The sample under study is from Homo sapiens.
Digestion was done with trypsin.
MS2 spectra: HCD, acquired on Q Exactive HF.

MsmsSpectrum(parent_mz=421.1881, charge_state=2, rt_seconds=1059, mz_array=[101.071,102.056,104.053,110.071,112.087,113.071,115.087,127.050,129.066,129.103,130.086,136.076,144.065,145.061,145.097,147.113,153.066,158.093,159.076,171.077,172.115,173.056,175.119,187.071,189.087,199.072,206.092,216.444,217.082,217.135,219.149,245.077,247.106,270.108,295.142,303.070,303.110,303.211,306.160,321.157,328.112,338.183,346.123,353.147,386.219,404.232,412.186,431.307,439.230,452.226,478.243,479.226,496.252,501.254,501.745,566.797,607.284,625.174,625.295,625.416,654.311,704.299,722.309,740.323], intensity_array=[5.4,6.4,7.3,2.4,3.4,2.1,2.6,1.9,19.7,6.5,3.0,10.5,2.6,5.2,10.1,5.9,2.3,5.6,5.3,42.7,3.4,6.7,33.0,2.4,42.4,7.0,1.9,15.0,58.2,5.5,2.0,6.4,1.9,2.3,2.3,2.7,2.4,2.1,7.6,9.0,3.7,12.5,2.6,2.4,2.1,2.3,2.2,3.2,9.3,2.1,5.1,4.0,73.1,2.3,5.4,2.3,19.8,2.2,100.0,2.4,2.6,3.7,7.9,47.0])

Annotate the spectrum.
175.119 y(1) +R; 338.183 y(2) +Y; 439.230 y(3) +T; 496.252 y(4) +G; 625.295 y(5) +E; 740.323 y(6) +D; 217.082 b(2) +TD; 346.123 b(3) +E; 158.093 y(1)-NH3; 321.157 y(2)-NH3; 478.243 y(4)-H2O; 479.226 y(4)-NH3; 607.284 y(5)-H2O; 722.309 y(6)-H2O; 199.072 b(2)-H2O; 328.112 b(3)-H2O; 189.087 a(2); 412.186 parent-H2O²⁺; 159.076 internal GT; 187.071 internal EG; 245.077 internal DE; 102.056 immonium E; 112.087 immonium R-NH3; 136.076 immonium Y

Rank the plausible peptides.
TDEGTYR
Confidence: very high, 99%

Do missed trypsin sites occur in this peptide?
Missed sites: 0.

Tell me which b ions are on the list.
b2 and b3.